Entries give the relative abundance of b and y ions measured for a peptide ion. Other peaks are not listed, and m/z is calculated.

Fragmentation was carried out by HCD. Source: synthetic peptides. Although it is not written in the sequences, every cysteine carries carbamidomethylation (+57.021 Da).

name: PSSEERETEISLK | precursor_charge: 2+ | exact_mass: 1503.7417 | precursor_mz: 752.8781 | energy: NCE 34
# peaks
147.113:2% y1
185.092:1% b2
260.197:1% y2
272.124:41% b3
347.229:1% y3
401.167:100% b4
488.277:1% y8^2+
1104.589:22% y9
1233.632:9% y10

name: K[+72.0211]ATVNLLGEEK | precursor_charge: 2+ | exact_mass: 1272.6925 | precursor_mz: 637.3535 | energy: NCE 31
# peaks
147.113:15% y1
272.160:70% b2
276.155:19% y2
293.663:1% b5^2+
350.205:1% b6^2+
373.208:40% b3
405.198:7% y3
406.747:2% b7^2+
462.219:52% y4
472.277:3% b4
537.295:1% y10^2+
575.304:29% y5
586.320:2% b5
688.388:18% y6
699.404:5% b6
802.430:50% y7
812.488:1% b7
901.499:30% y8
998.552:1% b9
1002.547:100% y9
1073.584:39% y10
1127.594:1% b10

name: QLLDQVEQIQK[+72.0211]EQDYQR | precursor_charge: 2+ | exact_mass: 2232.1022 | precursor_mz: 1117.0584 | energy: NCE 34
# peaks
175.119:45% y1
242.150:42% b2
303.178:17% y2
355.234:27% b3
466.241:70% y3
470.261:25% b4
581.268:21% y4
598.320:11% b5
709.326:45% y5
838.369:48% y6
1038.485:67% y7
1166.544:86% y8
1279.628:51% y9
1407.686:45% y10
1536.729:100% y11
1635.797:34% y12
1878.883:17% y14

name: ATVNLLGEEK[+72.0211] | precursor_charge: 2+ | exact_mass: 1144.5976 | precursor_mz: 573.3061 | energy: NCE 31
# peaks
173.092:79% b2
272.160:47% b3
348.177:27% y2
386.203:47% b4
437.729:2% y7^2+
477.219:15% y3
499.287:15% b5
534.241:100% y4
612.372:2% b6
647.325:59% y5
669.393:1% b7
760.409:37% y6
874.452:86% y7
973.520:33% y8
1074.568:2% y9

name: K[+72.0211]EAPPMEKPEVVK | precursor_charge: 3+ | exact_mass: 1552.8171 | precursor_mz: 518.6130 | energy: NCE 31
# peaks
147.113:53% y1
173.128:77% y3^2+
201.105:25% b3^2+
246.181:11% y2
286.176:9% y5^2+
330.166:35% b2
345.250:8% y3
350.224:9% y6^2+
401.203:53% b3
474.292:4% y4
480.265:7% y8^2+
498.256:16% b4
528.792:24% y9^2+
571.345:40% y5
577.318:100% y10^2+
595.309:2% b5
605.295:4% b10^2+
612.836:26% y11^2+
654.829:8% b11^2+
677.358:14% y12^2+
699.440:14% y6
704.363:1% b12^2+
726.349:12% b6
828.483:16% y7
855.392:12% b7
959.523:8% y8
983.487:3% b8
1056.576:36% y9

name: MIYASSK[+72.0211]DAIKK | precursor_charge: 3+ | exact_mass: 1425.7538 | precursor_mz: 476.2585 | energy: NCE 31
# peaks
147.113:100% y1
245.132:29% b2
275.208:22% y2
287.682:1% y5^2+
387.740:1% y6^2+
388.292:5% y3
408.195:1% b3
431.256:11% y7^2+
459.329:7% y4
474.772:42% y8^2+
479.232:1% b4
510.290:41% y9^2+
574.356:14% y5
591.822:58% y10^2+
648.364:7% y11^2+
774.472:15% y6
861.504:25% y7
948.536:54% y8
1019.573:25% y9
1182.636:2% y10